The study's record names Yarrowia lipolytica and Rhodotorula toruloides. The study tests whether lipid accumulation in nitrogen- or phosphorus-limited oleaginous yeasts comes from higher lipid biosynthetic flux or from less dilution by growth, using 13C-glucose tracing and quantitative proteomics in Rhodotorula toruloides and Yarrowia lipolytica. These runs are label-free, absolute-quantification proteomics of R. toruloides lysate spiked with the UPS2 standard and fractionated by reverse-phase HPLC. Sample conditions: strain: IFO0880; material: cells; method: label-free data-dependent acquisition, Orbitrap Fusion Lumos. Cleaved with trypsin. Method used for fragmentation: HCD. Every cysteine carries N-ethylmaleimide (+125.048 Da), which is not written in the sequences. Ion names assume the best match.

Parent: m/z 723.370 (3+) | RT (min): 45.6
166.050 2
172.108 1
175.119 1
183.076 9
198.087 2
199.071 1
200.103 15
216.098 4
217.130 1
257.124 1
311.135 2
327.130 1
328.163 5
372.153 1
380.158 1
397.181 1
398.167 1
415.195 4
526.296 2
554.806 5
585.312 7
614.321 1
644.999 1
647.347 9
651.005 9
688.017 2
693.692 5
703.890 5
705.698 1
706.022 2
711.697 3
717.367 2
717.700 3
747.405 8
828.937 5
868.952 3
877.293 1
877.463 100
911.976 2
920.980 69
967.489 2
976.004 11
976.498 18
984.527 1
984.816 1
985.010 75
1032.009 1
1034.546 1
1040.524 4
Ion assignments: a2 = 172.108, y1 = 175.119, b2-NH3 = 183.076, internal QS-H2O = 198.087, b2 = 200.103, internal QS = 216.098, internal QQ = 257.124, b3-NH3 = 311.135, b3 = 328.163, b4-H2O = 397.181, b4-NH3 = 398.167, b4 = 415.195, y9++ = 526.296, y10++ = 554.806, y17+++ = 614.321, y12++ = 647.347, y13++ = 703.890, precursor-H2O+++ = 717.367, precursor-NH3+++ = 717.700, y14++ = 747.405, y15++ = 828.937, y16-NH3++ = 868.952, y16++ = 877.463, y17-H2O++ = 911.976, y17++ = 920.980, y18-H2O++ = 976.004, y18-NH3++ = 976.498, y18++ = 985.010, y19-NH3++ = 1040.524
Top hit: AQQSPYSLGQGPPPGRFPQR
Match probability: 0.99
Modifications: none | Chemical formula: C96H146N30O28 | Theoretical neutral mass: 2167.0923 Da | Observed mass: 2167.088 Da | Order not fixed by the main ion series: A1-Q2, G9-Q10, P12-Q19